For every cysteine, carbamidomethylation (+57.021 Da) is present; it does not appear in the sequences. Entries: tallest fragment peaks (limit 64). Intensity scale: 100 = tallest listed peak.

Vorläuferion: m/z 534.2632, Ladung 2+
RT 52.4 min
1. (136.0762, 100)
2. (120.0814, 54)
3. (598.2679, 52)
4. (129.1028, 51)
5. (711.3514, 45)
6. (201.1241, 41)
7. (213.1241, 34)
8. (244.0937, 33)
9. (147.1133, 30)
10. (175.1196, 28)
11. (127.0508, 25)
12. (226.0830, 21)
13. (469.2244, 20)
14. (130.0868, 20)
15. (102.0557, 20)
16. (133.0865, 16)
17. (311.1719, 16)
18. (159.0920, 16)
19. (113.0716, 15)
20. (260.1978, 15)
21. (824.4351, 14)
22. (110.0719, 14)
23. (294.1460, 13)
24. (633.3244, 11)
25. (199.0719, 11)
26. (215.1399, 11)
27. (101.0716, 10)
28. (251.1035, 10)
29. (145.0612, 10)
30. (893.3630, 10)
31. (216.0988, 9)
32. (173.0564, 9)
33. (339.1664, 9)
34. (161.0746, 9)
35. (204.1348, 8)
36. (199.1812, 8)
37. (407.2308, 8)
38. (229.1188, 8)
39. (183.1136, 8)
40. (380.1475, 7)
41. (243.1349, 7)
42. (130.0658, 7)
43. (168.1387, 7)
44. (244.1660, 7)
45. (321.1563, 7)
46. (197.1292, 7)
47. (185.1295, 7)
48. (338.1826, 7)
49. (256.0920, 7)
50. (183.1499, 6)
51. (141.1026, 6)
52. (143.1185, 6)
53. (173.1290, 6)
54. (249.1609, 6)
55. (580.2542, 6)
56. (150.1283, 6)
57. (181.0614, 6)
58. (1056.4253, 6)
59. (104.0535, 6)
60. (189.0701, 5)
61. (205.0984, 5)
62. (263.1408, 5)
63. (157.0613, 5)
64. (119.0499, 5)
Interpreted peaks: 102.0557 is a1+, 104.0535 is immonium M, 136.0762 is immonium Y, 175.1196 is y1+, 216.0988 is a2+, 226.0830 is b2-H2O+, 244.0937 is b2+, 321.1563 is y2-NH3+, 338.1826 is y2+, 339.1664 is b3-H2O+, 469.2244 is y3+, 580.2542 is y4-H2O+, 598.2679 is y4+, 711.3514 is y5+, 824.4351 is y6+
Leading candidate: ENIIEMYR
Confidence in the match: high, 99%
Next best: -
Modified residues: none
Calculated mass: 1066.5117 Da
Precursor error: +0.1 ppm
Share of listed intensity explained: 38%
Bond coverage: 6 of 7
Protein: Myosin-10 (MYH10, P35580)
Cleavage: one end was not made by the enzyme

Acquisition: Taxon: Homo sapiens. The study asks how oncogenic NRAS Q61 mutants are stabilised in melanoma and identifies CK1δ and the deubiquitinase USP46 as regulators. Tandem affinity purification coupled to mass spectrometry was used to find interactors of FLAG-S-tagged NRAS Q61R and USP46, compared with an empty vector control, in melanoma cells. Recorded for this sample: strain: SK-MEL-103; material: cells; treatment: bait: FLAG-S-NRAS Q61R; extract: tandem affinity purification (anti-FLAG then S-protein). Digestion was done with trypsin. Spectra from Q Exactive, fragmentation method HCD.